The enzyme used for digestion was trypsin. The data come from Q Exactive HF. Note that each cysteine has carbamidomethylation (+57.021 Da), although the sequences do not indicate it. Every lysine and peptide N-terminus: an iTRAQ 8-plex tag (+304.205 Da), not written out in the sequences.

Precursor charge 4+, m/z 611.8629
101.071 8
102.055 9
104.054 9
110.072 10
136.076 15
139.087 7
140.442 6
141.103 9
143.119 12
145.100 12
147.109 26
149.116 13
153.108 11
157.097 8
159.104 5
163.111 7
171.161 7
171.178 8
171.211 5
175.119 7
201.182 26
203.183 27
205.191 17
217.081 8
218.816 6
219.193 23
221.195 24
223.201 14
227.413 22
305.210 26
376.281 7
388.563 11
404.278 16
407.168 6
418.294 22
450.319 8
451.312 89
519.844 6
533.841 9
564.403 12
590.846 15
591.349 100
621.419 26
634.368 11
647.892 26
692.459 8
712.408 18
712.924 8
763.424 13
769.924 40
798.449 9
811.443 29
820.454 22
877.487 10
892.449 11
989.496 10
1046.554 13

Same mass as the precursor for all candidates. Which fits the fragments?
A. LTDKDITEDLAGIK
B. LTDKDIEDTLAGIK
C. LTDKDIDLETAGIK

The answer is B.

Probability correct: 0.99
Peak assignments: 451.312 (y1) | 564.403 (y2) | 621.419 (y3) | 692.459 (y4) | 418.294 (b1) | 634.368 (b3) | 533.841 (b4²⁺) | 591.349 (b5²⁺) | 647.892 (b6²⁺) | 712.408 (b7²⁺) | 769.924 (b8²⁺) | 820.454 (b9²⁺) | 811.443 (b9-H2O²⁺) | 217.081 (int(TD)) | 102.055 (imm E) | 305.210 (cleaved tag)